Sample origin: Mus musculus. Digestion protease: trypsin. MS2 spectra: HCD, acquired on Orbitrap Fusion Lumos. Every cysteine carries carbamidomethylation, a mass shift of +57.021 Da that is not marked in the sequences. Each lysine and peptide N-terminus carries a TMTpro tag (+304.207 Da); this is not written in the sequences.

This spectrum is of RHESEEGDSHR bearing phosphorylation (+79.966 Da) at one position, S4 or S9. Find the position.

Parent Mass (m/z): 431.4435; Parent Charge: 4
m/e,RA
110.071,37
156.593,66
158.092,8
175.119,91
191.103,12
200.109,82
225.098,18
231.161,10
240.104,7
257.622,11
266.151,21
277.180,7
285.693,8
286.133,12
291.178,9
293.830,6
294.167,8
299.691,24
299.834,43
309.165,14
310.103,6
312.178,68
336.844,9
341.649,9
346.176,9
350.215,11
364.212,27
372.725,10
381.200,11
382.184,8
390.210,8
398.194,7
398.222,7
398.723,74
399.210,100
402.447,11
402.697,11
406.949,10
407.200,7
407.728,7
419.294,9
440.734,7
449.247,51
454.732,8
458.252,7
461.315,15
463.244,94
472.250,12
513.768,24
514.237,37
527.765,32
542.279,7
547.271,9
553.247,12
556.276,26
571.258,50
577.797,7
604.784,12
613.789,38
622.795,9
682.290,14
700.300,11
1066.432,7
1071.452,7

A modification at S4 accounts for y3^2 at 200.109, y4 at 514.237 and y5 at 571.258, whereas one at S9 does not. Result: site S4, RHES[+79.9663]EEGDSHR.

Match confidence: 99%
Assigned peaks:
- Imm-H, 110.071
- y2^2, 156.593
- y1-17, 158.092
- y1, 175.119
- y3-18^2, 191.103
- y3^2, 200.109
- int SH, 225.098
- b1^2, 231.161
- y4^2, 257.622
- y5^2, 286.133
- b2-17^2, 291.178
- y2-18, 294.167
- b2^2, 299.691
- y2, 312.178
- y6-18^2, 341.649
- b3^2, 364.212
- y3-18, 381.200
- y3-17, 382.184
- b4-98^2, 398.723
- y3, 399.210
- precursor-98^4, 406.949
- precursor-98^4 iso1, 407.200
- b1, 461.315
- b5-98^2, 463.244
- y4, 514.237
- b6-98^2, 527.765
- y5-18, 553.247
- b7-98^2, 556.276
- y5, 571.258
- b8-98^2, 613.789
- y6-18, 682.290
- y6, 700.300